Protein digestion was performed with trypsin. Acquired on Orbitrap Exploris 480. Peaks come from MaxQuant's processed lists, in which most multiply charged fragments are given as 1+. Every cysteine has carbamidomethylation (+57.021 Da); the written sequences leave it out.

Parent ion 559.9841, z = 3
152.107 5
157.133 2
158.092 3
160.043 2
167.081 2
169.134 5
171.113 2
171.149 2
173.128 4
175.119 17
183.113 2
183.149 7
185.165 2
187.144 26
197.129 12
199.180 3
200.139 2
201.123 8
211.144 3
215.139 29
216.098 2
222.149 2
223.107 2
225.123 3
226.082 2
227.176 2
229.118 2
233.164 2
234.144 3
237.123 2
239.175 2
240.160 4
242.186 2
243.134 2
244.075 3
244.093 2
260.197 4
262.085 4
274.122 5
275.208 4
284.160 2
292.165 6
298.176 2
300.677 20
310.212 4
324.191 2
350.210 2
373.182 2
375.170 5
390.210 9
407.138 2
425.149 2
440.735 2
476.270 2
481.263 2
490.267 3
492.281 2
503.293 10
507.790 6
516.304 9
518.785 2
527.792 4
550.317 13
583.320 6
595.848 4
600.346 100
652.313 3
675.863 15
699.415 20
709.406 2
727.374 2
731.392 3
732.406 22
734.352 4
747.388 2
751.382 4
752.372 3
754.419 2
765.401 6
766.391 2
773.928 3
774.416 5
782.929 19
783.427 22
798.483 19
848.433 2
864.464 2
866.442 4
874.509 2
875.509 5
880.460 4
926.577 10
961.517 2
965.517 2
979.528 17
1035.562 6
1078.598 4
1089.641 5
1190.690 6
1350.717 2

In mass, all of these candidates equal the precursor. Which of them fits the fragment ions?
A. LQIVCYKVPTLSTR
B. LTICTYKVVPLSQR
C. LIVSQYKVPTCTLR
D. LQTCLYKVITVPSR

Answer: B, LTICTYKVVPLSQR.

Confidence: high
Fragment matches: 158.092 (y_1-NH3); 173.128 (int. LS-CO); 175.119 (y_1); 183.113 (int. LS-H2O); 183.149 (int. PL-CO); 187.144 (a_2); 197.129 (b_2-H2O); 201.123 (int. LS); 211.144 (int. PL); 215.139 (b_2); 216.098 (int. SQ); 244.075 (int. CT-H2O); 262.085 (int. CT); 274.122 (int. IC); 292.165 (y_5-NH3++); 298.176 (int. PLS); 300.677 (y_5++); 310.212 (b_3-H2O); 350.210 (y_6++); 373.182 (y_3-NH3); 375.170 (int. TIC); 390.210 (y_3); 407.138 (int. CTY-H2O); 425.149 (int. CTY); 440.735 (b_7++); 481.263 (b_8-H2O++); 490.267 (b_8++); 492.281 (int. TYKV); 503.293 (y_4); 583.320 (y_5-NH3); 595.848 (y_10++); 600.346 (y_5); 675.863 (y_11++); 699.415 (y_6); 732.406 (y_12++); 734.352 (b_6-H2O); 752.372 (b_6); 773.928 (y_13-H2O++); 774.416 (y_13-NH3++); 782.929 (y_13++); 783.427 (y_13++ iso1); 798.483 (y_7); 880.460 (b_7); 926.577 (y_8); 961.517 (b_8-H2O); 979.528 (b_8); 1078.598 (b_9); 1089.641 (y_9); 1190.690 (y_10); 1350.717 (y_11)